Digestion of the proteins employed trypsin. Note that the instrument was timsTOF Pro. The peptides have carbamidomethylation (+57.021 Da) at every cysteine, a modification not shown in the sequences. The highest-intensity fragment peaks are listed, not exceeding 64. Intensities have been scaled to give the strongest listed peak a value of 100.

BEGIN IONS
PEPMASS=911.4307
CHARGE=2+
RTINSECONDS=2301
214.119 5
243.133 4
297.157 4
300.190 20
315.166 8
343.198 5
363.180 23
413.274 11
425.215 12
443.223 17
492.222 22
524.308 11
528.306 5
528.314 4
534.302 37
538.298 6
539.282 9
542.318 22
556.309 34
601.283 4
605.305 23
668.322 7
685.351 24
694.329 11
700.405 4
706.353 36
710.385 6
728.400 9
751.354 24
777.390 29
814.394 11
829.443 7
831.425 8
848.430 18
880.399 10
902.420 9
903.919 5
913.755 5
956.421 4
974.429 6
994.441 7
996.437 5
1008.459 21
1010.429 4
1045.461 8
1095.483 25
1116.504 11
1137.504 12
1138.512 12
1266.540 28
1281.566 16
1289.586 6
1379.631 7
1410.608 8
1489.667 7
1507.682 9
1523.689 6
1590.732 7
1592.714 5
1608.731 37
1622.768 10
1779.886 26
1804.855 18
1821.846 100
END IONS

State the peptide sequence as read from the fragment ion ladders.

For precursor m/z 911.4307 and charge 2+: neutral mass 1820.847 Da.

We read the y series from the C-terminus, starting from water plus a proton (19.018):
y? 363.180: +344.162 = an unassigned stretch
y? 492.222: +129.042 = E
y? 605.305: +113.083 = L/I
y? 706.353: +101.048 = T
y? 777.390: +71.037 = A
y? 848.430: +71.040 = A
y? 1008.459: +160.029 = C(+57.02)
y? 1137.504: +129.045 = E
y? 1266.540: +129.036 = E
y? 1379.631: +113.091 = L/I
y? 1507.682: +128.051 = Q
y? 1608.731: +101.049 = T
From the last y ion to the whole peptide (MH+): 213.12 = a gap that fits G + R, or N + V (order open)

The b series is read from the N-terminus and starts from a proton (1.007):
b2 214.119: +213.112 = a gap that fits G + R, or N + V (order open)
b3 315.166: +101.047 = T
b4 443.223: +128.057 = Q
b5 556.309: +113.086 = L/I
b6 685.351: +129.042 = E
b7 814.394: +129.043 = E
b8 974.429: +160.035 = C(+57.02)
b9 1045.461: +71.032 = A
b10 1116.504: +71.043 = A

Sequence with mass gaps: [213.112 Da]TQLEECAATLE[344.162 Da]. L is written for L/I.

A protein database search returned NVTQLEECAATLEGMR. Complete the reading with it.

213.112 = NV (calculated 213.111)
344.162 = GMR (calculated 344.163)
Calculated mass 1820.840 Da; observed 1820.847 Da.

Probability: 0.99
Assigned peaks:
214.119: b2
243.133: internal LE
297.157: b3-H2O
315.166: b3
343.198: internal TQL
363.180: y3
425.215: b4-H2O
443.223: b4
492.222: y4
528.314: a5
538.298: b5-H2O
539.282: b5-NH3
556.309: b5
605.305: y5
668.322: b6-NH3
685.351: b6
706.353: y6
777.390: y7
814.394: b7
848.430: y8
902.420: precursor-H2O 2+
956.421: b8-H2O
974.429: b8
1008.459: y9
1045.461: b9
1116.504: b10
1137.504: y10
1138.512: y10 isotope
1266.540: y11
1379.631: y12
1489.667: y13-H2O
1507.682: y13
1590.732: y14-H2O
1608.731: y14
1821.846: precursor
Further peaks fit a co-eluting peptide: TVVLEWTNEGCPYVR (2+), giving b3 300.190, b4 413.274, y4 534.302, b5 542.318, y5 694.329, b6 728.400, y6 751.354, b7 829.443, y7 880.399, y8 994.441, y9 1095.483, y10 1281.566, b11 1289.586, y11 1410.608, y12 1523.689, y13 1622.768